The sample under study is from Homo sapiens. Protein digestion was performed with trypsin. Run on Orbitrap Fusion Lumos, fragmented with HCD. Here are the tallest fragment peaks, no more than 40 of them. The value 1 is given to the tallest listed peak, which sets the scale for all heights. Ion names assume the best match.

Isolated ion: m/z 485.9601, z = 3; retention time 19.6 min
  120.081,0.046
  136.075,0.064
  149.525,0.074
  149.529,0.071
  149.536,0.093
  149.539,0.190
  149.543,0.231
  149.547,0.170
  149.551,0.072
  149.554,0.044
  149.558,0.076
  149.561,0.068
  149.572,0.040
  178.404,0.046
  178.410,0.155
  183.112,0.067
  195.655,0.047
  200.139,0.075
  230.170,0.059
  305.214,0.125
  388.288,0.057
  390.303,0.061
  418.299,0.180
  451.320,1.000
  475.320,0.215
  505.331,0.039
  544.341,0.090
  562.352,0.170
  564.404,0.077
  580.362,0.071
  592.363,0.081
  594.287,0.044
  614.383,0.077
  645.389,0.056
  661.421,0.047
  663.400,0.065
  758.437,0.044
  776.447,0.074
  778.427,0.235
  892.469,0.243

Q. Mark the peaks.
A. 451.320 -> y1, 564.404 -> y2, 418.299 -> b1, 475.320 -> b2, 562.352 -> b3, 663.400 -> b4, 778.427 -> b5, 892.469 -> b6, 661.421 -> y3-17, 776.447 -> y4-17, 544.341 -> b3-18, 645.389 -> b4-18, 390.303 -> a1, 305.214 -> intact tag

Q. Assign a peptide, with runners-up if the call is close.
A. (+304.21)-IGSTDNIK(+304.21)
Conf.: firm, 99%